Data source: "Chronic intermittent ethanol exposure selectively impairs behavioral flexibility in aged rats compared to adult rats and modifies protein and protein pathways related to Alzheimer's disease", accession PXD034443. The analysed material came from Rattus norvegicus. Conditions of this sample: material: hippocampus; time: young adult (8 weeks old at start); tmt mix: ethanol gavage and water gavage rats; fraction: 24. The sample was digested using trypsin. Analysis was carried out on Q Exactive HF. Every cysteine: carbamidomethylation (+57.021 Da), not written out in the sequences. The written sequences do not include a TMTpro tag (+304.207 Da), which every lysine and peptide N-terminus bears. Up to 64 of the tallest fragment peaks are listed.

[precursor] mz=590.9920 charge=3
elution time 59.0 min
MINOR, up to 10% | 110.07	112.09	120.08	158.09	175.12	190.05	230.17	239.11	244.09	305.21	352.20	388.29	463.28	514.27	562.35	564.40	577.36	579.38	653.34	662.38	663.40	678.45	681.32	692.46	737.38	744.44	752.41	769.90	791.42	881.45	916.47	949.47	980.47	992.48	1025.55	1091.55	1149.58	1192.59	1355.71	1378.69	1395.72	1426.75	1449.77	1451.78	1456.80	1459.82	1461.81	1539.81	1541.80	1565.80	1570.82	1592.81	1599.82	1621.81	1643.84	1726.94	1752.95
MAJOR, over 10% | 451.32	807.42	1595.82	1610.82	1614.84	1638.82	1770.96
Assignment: ASVTVGGEQISAIGR plus a sodium ion in place of a proton (+21.982 Da), site not determined
Certainty: tentative, 40%
Alternative assignments: none in contention
Precursor neutral mass: 1769.954 Da
Labelled peaks: 112.09 = imm R-NH3, 158.09 = y1-NH3, 175.12 = y1, 305.21 = cleaved tag, 463.28 = b2, 562.35 = b3, 663.40 = b4, 744.44 = y7, 992.48 = y10-NH3, 1091.55 = y11-NH3, 1192.59 = y12-NH3, 1355.71 = b11, 1378.69 = y14-NH3, 1395.72 = y14, 1426.75 = b12, 1770.96 = prec